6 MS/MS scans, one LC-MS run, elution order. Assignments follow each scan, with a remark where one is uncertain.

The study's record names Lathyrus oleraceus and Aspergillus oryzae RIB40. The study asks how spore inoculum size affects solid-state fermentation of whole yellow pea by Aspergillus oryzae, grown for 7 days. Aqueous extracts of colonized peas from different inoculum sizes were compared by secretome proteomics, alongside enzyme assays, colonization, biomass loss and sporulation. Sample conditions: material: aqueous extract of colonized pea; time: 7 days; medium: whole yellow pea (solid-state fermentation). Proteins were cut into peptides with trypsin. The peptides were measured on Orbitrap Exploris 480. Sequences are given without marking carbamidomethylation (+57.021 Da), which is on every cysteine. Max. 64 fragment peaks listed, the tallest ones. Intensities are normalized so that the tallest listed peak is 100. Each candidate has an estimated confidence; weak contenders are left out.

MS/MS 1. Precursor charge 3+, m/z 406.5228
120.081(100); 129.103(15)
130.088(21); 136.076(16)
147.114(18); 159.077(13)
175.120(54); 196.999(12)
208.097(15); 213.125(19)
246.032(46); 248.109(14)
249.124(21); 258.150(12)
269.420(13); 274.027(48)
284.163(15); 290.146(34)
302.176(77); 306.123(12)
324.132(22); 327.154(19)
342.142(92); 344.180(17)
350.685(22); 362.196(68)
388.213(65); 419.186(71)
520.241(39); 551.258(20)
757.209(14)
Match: GEHINFTEDR (probable, 95%)
Modified residues: none | Chemical formula: C51H76N16O19 | Calculated mass: 1216.5473 Da | Share of listed intensity explained: 36% | Bond coverage: 6 of 9 | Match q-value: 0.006 | Protein: Glucose-6-phosphate isomerase (pgiA, Q9HGZ2)
Fragment annotation:
120.081(100) immonium F; 129.103(15) ?
130.088(21) ?; 136.076(16) ?
147.114(18) ?; 159.077(13) a2
175.120(54) y1; 196.999(12) ?
208.097(15) ?; 213.125(19) ?
246.032(46) ?; 248.109(14) ?
249.124(21) ?; 258.150(12) ?
269.420(13) ?; 274.027(48) ?
284.163(15) ?; 290.146(34) y2
302.176(77) ?; 306.123(12) b3-H2O
324.132(22) b3; 327.154(19) ?
342.142(92) ?; 344.180(17) ?
350.685(22) ?; 362.196(68) ?
388.213(65) ?; 419.186(71) y3
520.241(39) y4; 551.258(20) b5
757.209(14) ?

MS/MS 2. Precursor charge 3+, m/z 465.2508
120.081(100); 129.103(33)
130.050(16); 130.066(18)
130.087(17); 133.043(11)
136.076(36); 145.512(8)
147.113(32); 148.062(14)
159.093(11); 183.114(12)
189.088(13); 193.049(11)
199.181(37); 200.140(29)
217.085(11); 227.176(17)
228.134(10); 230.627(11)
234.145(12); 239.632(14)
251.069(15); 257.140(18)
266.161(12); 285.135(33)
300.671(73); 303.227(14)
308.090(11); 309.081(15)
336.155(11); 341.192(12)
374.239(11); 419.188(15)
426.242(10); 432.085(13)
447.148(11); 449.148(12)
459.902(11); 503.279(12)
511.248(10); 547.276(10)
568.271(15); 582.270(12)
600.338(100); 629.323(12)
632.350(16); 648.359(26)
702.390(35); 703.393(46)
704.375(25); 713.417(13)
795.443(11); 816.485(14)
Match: LLFEPEYAGNLK (outside chance, 30%); LLFEILGEQGM[Oxidation]K (outside chance, 5%); none of these (favoured, 65%)
Another sequence also explains some of the peaks.
Fragment annotation under the best match:
120.081(100) immonium F; 129.103(33) y1-H2O
130.050(16) ?; 130.066(18) ?
130.087(17) y1-NH3; 133.043(11) ?
136.076(36) immonium Y; 145.512(8) ?
147.113(32) y1; 148.062(14) ?
159.093(11) ?; 183.114(12) ?
189.088(13) ?; 193.049(11) ?
199.181(37) a2; 200.140(29) ?
217.085(11) ?; 227.176(17) b2
228.134(10) ?; 230.627(11) ?
234.145(12) ?; 239.632(14) ?
251.069(15) ?; 257.140(18) ?
266.161(12) ?; 285.135(33) ?
300.671(73) ?; 303.227(14) ?
308.090(11) ?; 309.081(15) ?
336.155(11) ?; 341.192(12) ?
374.239(11) b3; 419.188(15) ?
426.242(10) ?; 432.085(13) ?
447.148(11) ?; 449.148(12) ?
459.902(11) ?; 503.279(12) b4
511.248(10) ?; 547.276(10) ?
568.271(15) ?; 582.270(12) ?
600.338(100) b5; 629.323(12) ?
632.350(16) ?; 648.359(26) ?
702.390(35) ?; 703.393(46) ?
704.375(25) ?; 713.417(13) ?
795.443(11) ?; 816.485(14) ?

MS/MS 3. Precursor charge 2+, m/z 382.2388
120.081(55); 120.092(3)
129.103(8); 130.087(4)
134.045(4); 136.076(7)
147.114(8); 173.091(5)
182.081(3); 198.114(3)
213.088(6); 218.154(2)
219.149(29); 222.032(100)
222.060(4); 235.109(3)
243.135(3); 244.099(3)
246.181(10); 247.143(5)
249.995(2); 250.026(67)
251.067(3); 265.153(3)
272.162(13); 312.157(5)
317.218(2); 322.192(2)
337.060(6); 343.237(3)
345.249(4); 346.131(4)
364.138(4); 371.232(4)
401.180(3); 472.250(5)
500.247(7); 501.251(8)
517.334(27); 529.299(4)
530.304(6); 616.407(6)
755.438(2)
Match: FVTAVVK (favoured, 70%); none of these (outside chance, 30%)
Fragment annotation:
120.081(55) immonium F; 120.092(3) ?
129.103(8) y1-H2O; 130.087(4) y1-NH3
134.045(4) ?; 136.076(7) ?
147.114(8) y1; 173.091(5) ?
182.081(3) ?; 198.114(3) ?
213.088(6) ?; 218.154(2) ?
219.149(29) a2; 222.032(100) ?
222.060(4) ?; 235.109(3) ?
243.135(3) ?; 244.099(3) ?
246.181(10) y2; 247.143(5) b2
249.995(2) ?; 250.026(67) ?
251.067(3) ?; 265.153(3) ?
272.162(13) internal-VTA; 312.157(5) ?
317.218(2) ?; 322.192(2) ?
337.060(6) ?; 343.237(3) ?
345.249(4) y3; 346.131(4) ?
364.138(4) ?; 371.232(4) ?
401.180(3) ?; 472.250(5) ?
500.247(7) ?; 501.251(8) ?
517.334(27) y5; 529.299(4) ?
530.304(6) ?; 616.407(6) y6
755.438(2) ?

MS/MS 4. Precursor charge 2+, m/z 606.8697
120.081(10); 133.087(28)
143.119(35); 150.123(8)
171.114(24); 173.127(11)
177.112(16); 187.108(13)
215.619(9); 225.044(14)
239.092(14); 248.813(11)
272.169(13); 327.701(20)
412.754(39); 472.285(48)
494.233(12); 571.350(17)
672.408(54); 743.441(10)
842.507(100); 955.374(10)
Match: no confident match

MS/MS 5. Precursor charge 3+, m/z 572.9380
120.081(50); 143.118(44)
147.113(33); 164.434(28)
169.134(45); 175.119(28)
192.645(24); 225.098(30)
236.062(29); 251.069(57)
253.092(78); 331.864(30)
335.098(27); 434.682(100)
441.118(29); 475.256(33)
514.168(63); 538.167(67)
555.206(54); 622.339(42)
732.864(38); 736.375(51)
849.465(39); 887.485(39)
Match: DHYVTHDLNFAQTR (probable, 90%)
Modified residues: none | Chemical formula: C75H109N23O24 | Calculated mass: 1715.8016 Da | Share of listed intensity explained: 46% | Bond coverage: 6 of 13 | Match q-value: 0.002 | Protein: DNA, SC113 (AO090120000337, Q2U688)
Fragment annotation:
120.081(50) immonium F; 143.118(44) ?
147.113(33) ?; 164.434(28) ?
169.134(45) ?; 175.119(28) y1
192.645(24) ?; 225.098(30) a2
236.062(29) ?; 251.069(57) ?
253.092(78) b2; 331.864(30) ?
335.098(27) ?; 434.682(100) b7++
441.118(29) ?; 475.256(33) y4
514.168(63) ?; 538.167(67) ?
555.206(54) ?; 622.339(42) y5
732.864(38) y12++; 736.375(51) y6
849.465(39) y7; 887.485(39) ?

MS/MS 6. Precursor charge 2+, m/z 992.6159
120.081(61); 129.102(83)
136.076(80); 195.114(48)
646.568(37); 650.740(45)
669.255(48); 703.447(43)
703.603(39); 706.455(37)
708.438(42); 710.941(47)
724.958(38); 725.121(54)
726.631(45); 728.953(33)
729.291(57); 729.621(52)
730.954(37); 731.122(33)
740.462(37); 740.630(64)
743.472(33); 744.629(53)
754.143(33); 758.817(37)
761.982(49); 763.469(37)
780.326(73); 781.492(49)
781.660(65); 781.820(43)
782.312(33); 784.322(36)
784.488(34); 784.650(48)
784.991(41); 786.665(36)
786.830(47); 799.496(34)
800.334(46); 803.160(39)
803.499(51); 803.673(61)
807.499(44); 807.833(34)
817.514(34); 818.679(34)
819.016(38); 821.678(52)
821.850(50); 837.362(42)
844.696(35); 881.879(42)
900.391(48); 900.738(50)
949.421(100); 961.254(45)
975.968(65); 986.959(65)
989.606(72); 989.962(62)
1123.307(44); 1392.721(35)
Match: unknown